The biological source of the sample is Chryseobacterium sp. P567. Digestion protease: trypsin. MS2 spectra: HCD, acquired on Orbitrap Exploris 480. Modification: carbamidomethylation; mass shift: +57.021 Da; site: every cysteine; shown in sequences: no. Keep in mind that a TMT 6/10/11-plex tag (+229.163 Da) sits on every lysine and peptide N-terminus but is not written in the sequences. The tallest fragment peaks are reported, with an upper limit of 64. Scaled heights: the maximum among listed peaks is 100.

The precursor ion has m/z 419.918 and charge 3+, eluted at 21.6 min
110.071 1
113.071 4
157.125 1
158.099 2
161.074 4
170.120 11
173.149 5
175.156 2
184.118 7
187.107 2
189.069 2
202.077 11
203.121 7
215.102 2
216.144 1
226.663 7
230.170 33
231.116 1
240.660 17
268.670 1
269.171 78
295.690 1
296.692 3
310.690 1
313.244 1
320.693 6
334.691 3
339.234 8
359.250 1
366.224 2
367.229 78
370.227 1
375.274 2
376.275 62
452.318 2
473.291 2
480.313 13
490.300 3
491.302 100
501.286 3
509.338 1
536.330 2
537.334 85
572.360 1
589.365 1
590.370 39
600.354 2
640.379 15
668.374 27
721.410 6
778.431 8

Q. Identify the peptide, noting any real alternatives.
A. HLGMVDK
Confidence in the match: 99%
Lower-ranked matches: none in contention

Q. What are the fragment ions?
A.
110.071  imm. H
161.074  int. GM-CO
184.118  b1++
187.107  int. VD-CO
189.069  int. GM
203.121  int. MV-CO
215.102  int. VD
230.170  intact tag
231.116  int. MV
240.660  b2++
269.171  b3++
295.690  y3++
334.691  b4++
339.234  a1
359.250  y1-NH3
367.229  b1
376.275  y1
452.318  a2
473.291  y2-H2O
480.313  b2
491.302  y2
509.338  a3
537.334  b3
572.360  y3-H2O
590.370  y3
640.379  a4
668.374  b4
721.410  y4
778.431  y5

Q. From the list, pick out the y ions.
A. y1, y2, y3, y4 and y5.